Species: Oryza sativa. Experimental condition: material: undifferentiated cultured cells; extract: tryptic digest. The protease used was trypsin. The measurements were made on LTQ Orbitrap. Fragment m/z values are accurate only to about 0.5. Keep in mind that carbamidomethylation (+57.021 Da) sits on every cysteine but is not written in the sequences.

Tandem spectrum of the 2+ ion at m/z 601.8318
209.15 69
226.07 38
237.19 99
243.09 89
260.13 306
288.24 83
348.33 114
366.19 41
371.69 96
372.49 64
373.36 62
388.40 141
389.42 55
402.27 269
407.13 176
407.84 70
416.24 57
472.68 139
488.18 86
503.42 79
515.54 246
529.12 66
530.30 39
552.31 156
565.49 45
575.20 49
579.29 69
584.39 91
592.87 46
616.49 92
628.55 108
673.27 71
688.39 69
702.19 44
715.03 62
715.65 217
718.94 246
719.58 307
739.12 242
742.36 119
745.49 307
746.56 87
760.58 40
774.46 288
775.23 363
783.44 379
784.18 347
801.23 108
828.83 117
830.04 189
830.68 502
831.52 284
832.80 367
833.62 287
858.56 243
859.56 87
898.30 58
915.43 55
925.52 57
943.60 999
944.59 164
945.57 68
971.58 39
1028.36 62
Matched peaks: 943.60 (y8); 830.68 (y7); 783.44 (b7-18); 260.13 (b2); 831.52 (y7 13C); 402.27 (y3); 515.54 (y4); 715.65 (y6); 944.59 (y8 13C); 552.31 (y9^2); 628.55 (y5); 488.18 (b4); 288.24 (y2); 688.39 (b6); 925.52 (y8-18); 915.43 (b8); 575.20 (b5); 592.87 (p-18^2)
Best hit: VCLDSLLNLR [0.99]
PTMs: only the fixed ones
Calculated mass: 1201.6489 Da
Precursor mass error: +0.1 ppm
Explained intensity: 41%
Bond coverage: 8 of 9
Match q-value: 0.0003
Protein: Uncharacterized protein (OsJ_25347, B9FUI2)
Protein positions: 826-835
Precursor neutral mass: 1201.649 Da
Residues whose order the peaks leave open: L9-R10